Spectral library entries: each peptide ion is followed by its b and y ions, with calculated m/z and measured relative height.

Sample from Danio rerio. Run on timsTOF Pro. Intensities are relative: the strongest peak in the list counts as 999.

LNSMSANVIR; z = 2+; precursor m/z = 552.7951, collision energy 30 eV
228.134 533 b2
288.203 666 y2
387.271 480 y3
501.314 626 y4
572.352 666 y5
659.383 999 y6
790.424 146 y7
877.456 533 y8
991.499 413 y9

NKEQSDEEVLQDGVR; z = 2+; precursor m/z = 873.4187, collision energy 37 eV
331.209 702 y3
372.188 343 b3
446.236 578 y4
500.246 343 b4
574.294 859 y5
587.278 343 b5
687.378 999 y6
702.305 546 b6
786.447 156 y7
831.348 421 b7
915.489 406 y8
960.391 328 b8
1044.532 531 y9
1059.459 172 b9
1159.559 952 y10
1172.543 640 b10
1374.650 172 y12

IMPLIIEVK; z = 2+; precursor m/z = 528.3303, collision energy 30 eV
245.132 214 b2
488.308 631 y4
568.353 229 b5
601.392 999 y5
714.476 611 y6
810.479 239 b7
811.529 656 y7

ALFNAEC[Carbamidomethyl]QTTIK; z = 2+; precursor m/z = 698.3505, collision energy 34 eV
332.197 298 b3
361.245 492 y3
446.240 999 b4
462.292 865 y4
517.277 403 b5
590.351 418 y5
750.381 895 y6
879.424 268 y7
950.461 507 y8
1064.504 283 y9

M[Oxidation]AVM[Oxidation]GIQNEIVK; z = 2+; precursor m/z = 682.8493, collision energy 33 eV
219.080 999 b2
246.181 370 y2
318.148 860 b3
359.265 222 y3
465.184 305 b4
488.308 92 y4
522.205 278 b5
602.351 564 y5
635.289 185 b6
730.409 971 y6
763.348 83 b7
900.515 204 y8
1047.550 537 y9
1119.517 500 b10
1146.619 111 y10

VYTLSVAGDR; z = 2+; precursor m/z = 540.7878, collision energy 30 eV
263.139 155 b2
290.146 128 y2
347.167 479 y3
364.187 493 b3
418.204 277 y4
517.273 317 y5
604.305 999 y6
717.389 419 y7
818.437 425 y8
906.457 310 b9
981.500 425 y9

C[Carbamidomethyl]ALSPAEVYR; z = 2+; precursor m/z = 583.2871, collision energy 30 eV
232.075 532 b2
338.182 137 y2
345.159 985 b3
432.191 575 b4
437.251 288 y3
529.244 72 b5
566.293 79 y4
600.281 345 b6
637.330 244 y5
734.383 999 y6
821.415 841 y7
934.499 280 y8
1005.536 72 y9

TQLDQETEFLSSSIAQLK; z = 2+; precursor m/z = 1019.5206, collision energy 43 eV
230.114 549 b2
260.197 401 y2
343.198 310 b3
388.255 626 y3
458.225 387 b4
459.293 676 y4
572.377 668 y5
586.283 464 b5
659.409 338 y6
715.326 753 b6
746.441 436 y7
816.373 77 b7
833.473 999 y8
945.416 289 b8
946.557 274 y9
1092.484 169 b9
1093.625 77 y10
1205.568 239 b10
1222.668 155 y11
1292.600 253 b11
1323.715 63 y12
1452.758 169 y13

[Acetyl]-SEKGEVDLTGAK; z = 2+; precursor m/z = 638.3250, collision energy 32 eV
218.150 420 y2
275.171 618 y3
376.219 69 y4
387.187 519 b3
444.209 762 b4
489.303 564 y5
573.251 579 b5
604.330 145 y6
672.320 374 b6
703.398 442 y7
787.347 183 b7
832.441 69 y8
889.463 999 y9
900.431 191 b8
1017.557 76 y10

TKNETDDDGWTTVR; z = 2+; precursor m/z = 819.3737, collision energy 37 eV
230.150 531 b2
344.193 510 b3
375.235 94 y3
473.235 510 b4
476.283 572 y4
574.283 500 b5
662.362 219 y5
689.310 708 b6
719.383 479 y6
804.337 364 b7
834.410 999 y7
919.364 104 b8
949.437 354 y8
1064.464 323 y9
1162.465 468 b10
1165.512 219 y10
1294.555 219 y11
1408.598 198 y12
1463.629 229 b13

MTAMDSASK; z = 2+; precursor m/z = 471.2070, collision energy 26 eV
234.145 449 y2
304.133 492 b3
305.182 348 y3
392.214 391 y4
507.241 695 y5
638.281 550 y6
709.319 999 y7
795.301 174 b8
810.366 796 y8

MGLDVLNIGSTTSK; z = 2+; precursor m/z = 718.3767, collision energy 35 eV
234.145 366 y2
302.153 999 b3
335.193 849 y3
417.180 899 b4
436.240 566 y4
516.249 416 b5
523.272 749 y5
580.294 516 y6
629.333 799 b6
693.378 549 y7
743.376 166 b7
807.421 766 y8
856.460 150 b8
920.505 899 y9
1019.573 616 y10
1101.561 599 b11
1134.600 400 y11